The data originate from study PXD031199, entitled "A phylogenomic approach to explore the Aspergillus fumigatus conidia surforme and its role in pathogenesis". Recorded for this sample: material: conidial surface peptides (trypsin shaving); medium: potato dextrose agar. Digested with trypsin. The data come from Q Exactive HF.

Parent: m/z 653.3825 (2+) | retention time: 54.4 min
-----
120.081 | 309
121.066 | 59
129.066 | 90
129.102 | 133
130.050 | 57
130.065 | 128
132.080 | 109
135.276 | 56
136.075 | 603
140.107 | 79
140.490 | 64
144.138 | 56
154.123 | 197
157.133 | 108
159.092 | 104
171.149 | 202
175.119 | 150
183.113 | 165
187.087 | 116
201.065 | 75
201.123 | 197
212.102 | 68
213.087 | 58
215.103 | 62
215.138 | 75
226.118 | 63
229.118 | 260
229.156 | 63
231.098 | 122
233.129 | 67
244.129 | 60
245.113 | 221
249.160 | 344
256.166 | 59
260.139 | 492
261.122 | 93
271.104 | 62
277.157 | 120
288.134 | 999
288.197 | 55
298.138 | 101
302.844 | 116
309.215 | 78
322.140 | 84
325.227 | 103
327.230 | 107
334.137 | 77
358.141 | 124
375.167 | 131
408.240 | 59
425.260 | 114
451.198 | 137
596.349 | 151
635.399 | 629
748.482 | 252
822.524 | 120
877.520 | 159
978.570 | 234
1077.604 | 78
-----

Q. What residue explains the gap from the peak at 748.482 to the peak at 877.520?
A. Peak-to-peak difference 129.038; matches glutamate (E), residue mass 129.043.

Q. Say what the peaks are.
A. 175.119 (y1 +R); 425.260 (y3 +HI); 635.399 (y5 +PI); 748.482 (y6 +I); 877.520 (y7 +E); 978.570 (y8 +T); 229.118 (b2 +ID); 408.240 (y3-NH3); 201.123 (a2)

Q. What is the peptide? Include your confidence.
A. IDVTEIPIHIR (99%)